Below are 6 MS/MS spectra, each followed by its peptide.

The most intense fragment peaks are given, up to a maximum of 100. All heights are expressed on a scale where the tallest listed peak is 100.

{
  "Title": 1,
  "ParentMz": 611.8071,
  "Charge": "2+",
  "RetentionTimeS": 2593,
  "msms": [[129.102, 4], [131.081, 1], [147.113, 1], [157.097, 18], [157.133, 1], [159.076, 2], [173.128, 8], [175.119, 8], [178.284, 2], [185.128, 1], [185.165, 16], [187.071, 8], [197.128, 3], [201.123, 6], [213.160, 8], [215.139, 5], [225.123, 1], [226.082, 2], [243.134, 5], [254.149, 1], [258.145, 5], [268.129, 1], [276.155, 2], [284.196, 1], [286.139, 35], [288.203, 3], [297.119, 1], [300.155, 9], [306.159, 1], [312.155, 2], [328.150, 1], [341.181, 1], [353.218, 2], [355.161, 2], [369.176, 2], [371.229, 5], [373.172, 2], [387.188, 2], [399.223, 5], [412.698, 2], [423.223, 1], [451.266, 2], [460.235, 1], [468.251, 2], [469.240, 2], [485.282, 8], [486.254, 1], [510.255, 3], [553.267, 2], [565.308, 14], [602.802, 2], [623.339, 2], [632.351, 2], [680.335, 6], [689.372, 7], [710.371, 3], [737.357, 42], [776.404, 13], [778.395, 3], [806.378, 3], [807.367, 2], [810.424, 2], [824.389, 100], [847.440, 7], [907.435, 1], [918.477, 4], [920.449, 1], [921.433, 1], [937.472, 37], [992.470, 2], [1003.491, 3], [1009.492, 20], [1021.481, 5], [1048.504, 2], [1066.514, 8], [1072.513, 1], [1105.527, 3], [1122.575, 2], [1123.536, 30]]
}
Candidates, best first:
- VGELSGDNYLR	99%
Fragment assignments: 824.389 = y7, 737.357 = y6, 937.472 = y8, 286.139 = b3, 1123.536 = y10, 157.097 = b2, 565.308 = y4, 300.155 = internal GEL, 173.128 = internal LS-CO, 1066.514 = y9, 187.071 = internal GE, 175.119 = y1, 680.335 = y5, 201.123 = internal LS, 215.139 = internal EL-CO, 371.229 = a4, 258.145 = a3, 399.223 = b4, 243.134 = internal EL, 129.102 = a2, 288.203 = y2, 806.378 = y7-H2O, 1105.527 = y10-H2O, 451.266 = y3, 553.267 = y10-H2O 2+, 602.802 = precursor-H2O 2+, 807.367 = y7-NH3, 469.240 = y8 2+, 412.698 = y7 2+, 159.076 = internal GE-CO, 373.172 = internal LSGD, 387.188 = internal GELS, 268.129 = b3-H2O, 460.235 = y8-H2O 2+, 920.449 = y8-NH3, 225.123 = internal EL-H2O, 486.254 = b5

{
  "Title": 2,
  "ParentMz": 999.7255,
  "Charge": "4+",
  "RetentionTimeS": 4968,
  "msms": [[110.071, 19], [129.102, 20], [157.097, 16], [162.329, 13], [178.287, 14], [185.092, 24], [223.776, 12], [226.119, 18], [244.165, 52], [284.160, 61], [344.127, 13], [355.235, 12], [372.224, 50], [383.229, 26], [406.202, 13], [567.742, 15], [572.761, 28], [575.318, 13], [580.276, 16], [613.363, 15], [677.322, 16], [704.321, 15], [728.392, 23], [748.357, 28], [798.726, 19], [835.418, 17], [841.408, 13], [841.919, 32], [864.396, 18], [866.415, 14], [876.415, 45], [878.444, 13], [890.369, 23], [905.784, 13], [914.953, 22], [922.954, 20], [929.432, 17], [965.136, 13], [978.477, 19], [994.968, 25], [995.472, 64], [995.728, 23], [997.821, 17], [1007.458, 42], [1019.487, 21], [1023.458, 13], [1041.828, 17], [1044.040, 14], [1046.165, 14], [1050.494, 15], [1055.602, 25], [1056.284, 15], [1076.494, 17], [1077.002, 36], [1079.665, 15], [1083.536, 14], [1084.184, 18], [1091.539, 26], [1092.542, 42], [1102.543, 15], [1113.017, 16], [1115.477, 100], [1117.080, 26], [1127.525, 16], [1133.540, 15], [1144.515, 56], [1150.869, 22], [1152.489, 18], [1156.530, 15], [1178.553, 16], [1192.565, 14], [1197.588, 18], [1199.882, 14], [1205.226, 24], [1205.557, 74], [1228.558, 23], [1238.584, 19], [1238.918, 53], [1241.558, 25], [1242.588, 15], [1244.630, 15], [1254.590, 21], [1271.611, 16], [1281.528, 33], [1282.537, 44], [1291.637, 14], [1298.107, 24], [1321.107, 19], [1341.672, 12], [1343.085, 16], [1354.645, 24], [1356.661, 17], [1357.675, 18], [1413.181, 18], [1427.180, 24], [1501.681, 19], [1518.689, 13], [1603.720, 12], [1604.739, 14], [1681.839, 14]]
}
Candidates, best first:
- SPVVFSQEDDREVDKLYC(cam)FPLDIVHMQAAAEGSSR	99%
Fragment assignments: 1205.557 = y31 3+ isotope, 995.472 = precursor-NH3 4+, 284.160 = b3, 1144.515 = y11, 876.415 = y9, 1007.458 = y10, 1077.002 = y19 2+ isotope, 572.761 = y11 2+, 748.357 = y8, 383.229 = b4, 994.968 = y18 2+, 185.092 = b2, 1205.226 = y31 3+, 995.728 = precursor-NH3 4+ isotope, 914.953 = y17 2+, 922.954 = b16 2+, 110.071 = imm. H, 1357.675 = y13 isotope, 1356.661 = y13, 1076.494 = y19 2+, 157.097 = a2, 677.322 = y7, 1681.839 = y16, 866.415 = b15 2+, 406.202 = y4, 355.235 = a4, 1603.720 = b14

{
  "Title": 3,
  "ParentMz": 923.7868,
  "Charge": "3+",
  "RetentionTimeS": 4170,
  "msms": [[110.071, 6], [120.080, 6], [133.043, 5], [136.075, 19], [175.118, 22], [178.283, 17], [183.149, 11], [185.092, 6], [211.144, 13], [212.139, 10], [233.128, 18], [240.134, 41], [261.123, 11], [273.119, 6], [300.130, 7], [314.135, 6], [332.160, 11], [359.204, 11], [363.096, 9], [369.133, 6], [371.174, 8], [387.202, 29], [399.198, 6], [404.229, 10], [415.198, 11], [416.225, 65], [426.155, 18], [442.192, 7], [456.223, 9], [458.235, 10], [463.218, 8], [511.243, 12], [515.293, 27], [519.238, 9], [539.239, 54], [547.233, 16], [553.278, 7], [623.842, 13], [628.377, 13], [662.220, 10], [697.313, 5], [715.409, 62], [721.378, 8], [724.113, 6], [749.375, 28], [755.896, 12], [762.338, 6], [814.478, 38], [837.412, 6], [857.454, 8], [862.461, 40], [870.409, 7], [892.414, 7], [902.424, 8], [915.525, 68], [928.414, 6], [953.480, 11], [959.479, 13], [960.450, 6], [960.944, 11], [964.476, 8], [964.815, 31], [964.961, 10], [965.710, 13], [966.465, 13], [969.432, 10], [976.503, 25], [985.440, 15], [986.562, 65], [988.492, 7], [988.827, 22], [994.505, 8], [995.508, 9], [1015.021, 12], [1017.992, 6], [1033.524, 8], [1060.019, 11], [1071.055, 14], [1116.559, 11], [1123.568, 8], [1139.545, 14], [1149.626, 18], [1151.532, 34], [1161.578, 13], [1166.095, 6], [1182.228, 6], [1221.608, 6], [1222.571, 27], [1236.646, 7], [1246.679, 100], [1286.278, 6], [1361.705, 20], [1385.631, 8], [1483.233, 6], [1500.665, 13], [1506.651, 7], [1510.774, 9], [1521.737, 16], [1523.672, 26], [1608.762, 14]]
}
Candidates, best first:
- AC(cam)HGLPLINGQSC(cam)DPYATVSLVGPSR	99%
Fragment assignments: 1246.679 = y12, 915.525 = y9, 986.562 = y10, 416.225 = y4, 715.409 = y7, 539.239 = b5, 862.461 = b8, 814.478 = y8, 749.375 = b7, 515.293 = y5, 1523.672 = b14, 976.503 = b9, 175.118 = y1, 1361.705 = y13, 136.075 = imm. Y, 1149.626 = y11, 233.128 = internal PY-CO, 426.155 = b4, 1521.737 = y14, 1608.762 = y15, 1161.578 = b11, 211.144 = internal LP, 623.842 = y12 2+, 628.377 = y6, 959.479 = b9-NH3, 511.243 = a5, 261.123 = internal PY, 183.149 = internal LP-CO, 332.160 = internal PYA, 359.204 = y3, 969.432 = b18-H2O 2+, 363.096 = internal SC(cam)D, 721.378 = a7, 1033.524 = b10, 1506.651 = b14-NH3, 300.130 = internal NGQ, 185.092 = internal PS, 762.338 = b14 2+, 110.071 = imm. H, 369.133 = b3, 273.119 = internal GQS, 399.198 = y4-NH3, 133.043 = imm. C(cam)

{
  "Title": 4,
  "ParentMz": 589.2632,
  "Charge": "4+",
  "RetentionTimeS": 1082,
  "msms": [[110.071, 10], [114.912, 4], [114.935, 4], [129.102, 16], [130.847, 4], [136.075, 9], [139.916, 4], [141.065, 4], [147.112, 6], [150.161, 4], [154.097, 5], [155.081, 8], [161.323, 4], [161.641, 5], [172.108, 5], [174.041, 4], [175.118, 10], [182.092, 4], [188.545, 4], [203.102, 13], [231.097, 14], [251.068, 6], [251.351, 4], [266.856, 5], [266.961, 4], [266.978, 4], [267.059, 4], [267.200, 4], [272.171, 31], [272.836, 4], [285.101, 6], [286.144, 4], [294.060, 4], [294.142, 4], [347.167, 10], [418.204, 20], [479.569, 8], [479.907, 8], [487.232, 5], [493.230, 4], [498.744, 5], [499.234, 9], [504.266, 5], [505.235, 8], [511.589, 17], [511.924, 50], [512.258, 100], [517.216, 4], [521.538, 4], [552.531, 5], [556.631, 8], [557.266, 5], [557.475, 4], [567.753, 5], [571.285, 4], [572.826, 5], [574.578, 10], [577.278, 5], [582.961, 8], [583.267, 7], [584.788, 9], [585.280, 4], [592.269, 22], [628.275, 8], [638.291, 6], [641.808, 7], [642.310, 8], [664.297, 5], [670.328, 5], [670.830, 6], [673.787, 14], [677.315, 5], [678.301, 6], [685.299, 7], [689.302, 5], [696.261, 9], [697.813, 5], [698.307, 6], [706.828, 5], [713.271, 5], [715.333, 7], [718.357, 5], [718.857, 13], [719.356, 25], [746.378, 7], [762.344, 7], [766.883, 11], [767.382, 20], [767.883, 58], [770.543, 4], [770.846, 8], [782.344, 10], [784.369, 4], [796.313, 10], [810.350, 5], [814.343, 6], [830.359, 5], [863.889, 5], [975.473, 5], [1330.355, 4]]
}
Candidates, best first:
- HM(ox)TLEGEEENGEVHQAREDK	90%
Fragment assignments: 129.102 = y1-H2O, 110.071 = imm. H, 796.313 = b14-NH3 2+, 584.788 = y10 2+, 499.234 = b4, 642.310 = y11 2+ isotope, 628.275 = b5, 770.846 = y13 2+, 762.344 = y13-NH3 2+, 746.378 = y6, 641.808 = y11 2+, 685.299 = b6, 147.112 = y1, 698.307 = b18 3+, 814.343 = b7, 285.101 = b2, 697.813 = y12-NH3 2+, 863.889 = y15 2+

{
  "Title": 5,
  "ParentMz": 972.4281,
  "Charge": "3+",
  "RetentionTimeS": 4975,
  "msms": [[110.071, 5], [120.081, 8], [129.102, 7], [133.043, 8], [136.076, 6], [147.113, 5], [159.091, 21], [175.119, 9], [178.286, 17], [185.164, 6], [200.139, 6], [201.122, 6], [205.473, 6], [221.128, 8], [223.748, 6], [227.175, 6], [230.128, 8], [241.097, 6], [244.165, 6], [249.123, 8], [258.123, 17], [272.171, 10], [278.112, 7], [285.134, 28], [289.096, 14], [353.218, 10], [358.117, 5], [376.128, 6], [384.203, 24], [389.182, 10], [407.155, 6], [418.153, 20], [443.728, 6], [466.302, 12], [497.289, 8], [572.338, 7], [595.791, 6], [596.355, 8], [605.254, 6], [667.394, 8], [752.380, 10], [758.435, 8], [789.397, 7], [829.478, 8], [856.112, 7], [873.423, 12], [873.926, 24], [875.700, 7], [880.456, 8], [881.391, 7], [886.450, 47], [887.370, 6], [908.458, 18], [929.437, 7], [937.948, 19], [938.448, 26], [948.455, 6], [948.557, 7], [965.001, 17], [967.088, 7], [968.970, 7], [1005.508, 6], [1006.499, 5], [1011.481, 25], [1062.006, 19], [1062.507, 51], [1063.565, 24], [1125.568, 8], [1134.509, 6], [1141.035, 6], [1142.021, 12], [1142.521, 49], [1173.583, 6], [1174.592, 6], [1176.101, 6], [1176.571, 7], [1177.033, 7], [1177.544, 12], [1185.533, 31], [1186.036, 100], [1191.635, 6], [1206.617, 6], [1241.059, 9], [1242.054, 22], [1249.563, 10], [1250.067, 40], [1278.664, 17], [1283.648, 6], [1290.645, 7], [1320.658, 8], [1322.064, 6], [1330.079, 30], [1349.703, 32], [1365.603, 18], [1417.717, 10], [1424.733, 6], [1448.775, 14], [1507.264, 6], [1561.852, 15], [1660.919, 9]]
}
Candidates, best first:
- WAC(cam)QSC(cam)TFENEAAAVLC(cam)SIC(cam)ERPR	90%
Fragment assignments: 1185.533 = y20 2+, 938.448 = y16 2+ isotope, 1011.481 = y17 2+, 873.926 = y15 2+ isotope, 159.091 = imm. W, 418.153 = b3, 937.948 = y16 2+, 1062.006 = y18 2+, 258.123 = b2, 873.423 = y15 2+, 1142.021 = y19 2+, 1249.563 = y21 2+, 272.171 = y2, 1241.059 = y21-NH3 2+, 175.119 = y1, 230.128 = a2, 120.081 = imm. F, 133.043 = imm. C(cam), 929.437 = y16-NH3 2+, 595.791 = y9 2+

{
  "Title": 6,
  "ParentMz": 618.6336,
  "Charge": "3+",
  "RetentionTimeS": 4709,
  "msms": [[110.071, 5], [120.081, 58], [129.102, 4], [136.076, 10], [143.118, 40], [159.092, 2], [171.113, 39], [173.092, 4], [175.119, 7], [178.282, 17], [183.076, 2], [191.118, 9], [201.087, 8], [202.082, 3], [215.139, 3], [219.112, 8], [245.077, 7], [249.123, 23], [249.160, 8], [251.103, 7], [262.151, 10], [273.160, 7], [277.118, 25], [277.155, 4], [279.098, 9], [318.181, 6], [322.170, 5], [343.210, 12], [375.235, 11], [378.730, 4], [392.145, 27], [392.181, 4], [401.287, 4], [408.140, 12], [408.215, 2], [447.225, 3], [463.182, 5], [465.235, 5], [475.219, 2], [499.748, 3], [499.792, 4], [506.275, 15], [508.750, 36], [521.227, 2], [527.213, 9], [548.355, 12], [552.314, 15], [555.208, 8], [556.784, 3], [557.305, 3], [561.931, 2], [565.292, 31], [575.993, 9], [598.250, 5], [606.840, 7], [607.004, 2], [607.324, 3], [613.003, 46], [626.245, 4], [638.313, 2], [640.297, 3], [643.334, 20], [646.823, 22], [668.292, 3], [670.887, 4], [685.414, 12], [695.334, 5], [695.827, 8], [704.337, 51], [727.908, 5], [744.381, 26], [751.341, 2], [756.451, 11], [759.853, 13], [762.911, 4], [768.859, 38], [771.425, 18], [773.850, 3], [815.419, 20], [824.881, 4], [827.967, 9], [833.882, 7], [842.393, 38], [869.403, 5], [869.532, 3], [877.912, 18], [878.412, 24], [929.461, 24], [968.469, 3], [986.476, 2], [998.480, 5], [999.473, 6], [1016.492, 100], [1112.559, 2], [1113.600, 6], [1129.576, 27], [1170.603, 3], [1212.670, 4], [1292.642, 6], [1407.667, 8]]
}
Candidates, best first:
- VAFEDYISNATHMLSR	99%
Fragment assignments: 1016.492 = y9, 120.081 = imm. F, 704.337 = y12 2+, 143.118 = a2, 171.113 = b2, 842.393 = y14 2+, 768.859 = y13 2+, 508.750 = y9 2+, 565.292 = y10 2+, 392.145 = internal FED, 1129.576 = y10, 744.381 = y6, 277.118 = internal FE, 878.412 = y15 2+ isotope, 929.461 = y8, 249.123 = internal FE-CO, 646.823 = y11 2+, 815.419 = y7, 643.334 = y5, 877.912 = y15 2+, 506.275 = y4, 759.853 = y13-H2O 2+, 408.140 = internal EDY, 375.235 = y3, 136.076 = imm. Y, 262.151 = y2, 191.118 = internal AF-CO, 279.098 = internal DY, 1407.667 = y12, 695.827 = y12-NH3 2+, 555.208 = internal FEDY, 249.160 = internal YI-CO, 219.112 = internal AF, 833.882 = y14-NH3 2+, 251.103 = internal DY-CO, 175.119 = y1, 245.077 = internal ED, 318.181 = b3, 1292.642 = y11, 999.473 = y9-NH3, 110.071 = imm. H, 322.170 = y5 2+, 465.235 = y8 2+, 998.480 = y9-H2O, 463.182 = internal AFED, 695.334 = y12-H2O 2+, 869.403 = y15-NH3 2+, 173.092 = internal AT, 392.181 = internal DYI, 277.155 = internal YI, 556.784 = y10-NH3 2+, 447.225 = b4, 202.082 = internal SN, 499.748 = y9-H2O 2+, 638.313 = y11-NH3 2+, 408.215 = y7 2+, 561.931 = y14 3+, 521.227 = internal EDYI, 1112.559 = y10-NH3

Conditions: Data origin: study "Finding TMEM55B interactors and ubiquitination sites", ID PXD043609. The analysed material came from Homo sapiens. The study asks how the lysosomal protein TMEM55B coordinates cellular responses to oxidative stress. GFP-tagged TMEM55B (wild type or the PPXY-motif mutant P66A) was immunoprecipitated from U2OS cells treated with or without sodium arsenite, and the interactors and ubiquitination sites of TMEM55B were identified by mass spectrometry. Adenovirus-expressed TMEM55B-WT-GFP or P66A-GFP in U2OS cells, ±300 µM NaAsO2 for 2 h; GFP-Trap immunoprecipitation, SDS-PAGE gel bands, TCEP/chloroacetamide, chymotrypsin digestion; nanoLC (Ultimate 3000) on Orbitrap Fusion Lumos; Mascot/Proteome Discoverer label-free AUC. Spectra were recorded on Orbitrap Fusion Lumos using HCD fragmentation.